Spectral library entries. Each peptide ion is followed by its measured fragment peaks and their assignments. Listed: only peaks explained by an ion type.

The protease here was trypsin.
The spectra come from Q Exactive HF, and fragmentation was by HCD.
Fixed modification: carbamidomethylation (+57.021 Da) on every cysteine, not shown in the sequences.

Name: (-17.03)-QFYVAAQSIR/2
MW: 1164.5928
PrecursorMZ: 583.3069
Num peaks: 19
120.0811 62 Imm-F
136.0758 100 Imm-Y
143.1179 32 internal-VA-28
158.0921 5 y1-17
171.1124 5 internal-VA
173.1281 6 internal-SI-28
175.1192 27 y1
201.1232 9 internal-SI
231.1128 5 a2
242.1499 4 internal-VAA
288.2033 3 y2
375.2362 8 y3
394.1752 6 a3
422.1702 12 b3
503.2903 9 y4
521.2383 8 b4
574.3331 23 y5
645.3691 51 y6
744.4330 8 y7
Conf.: almost certain, 99%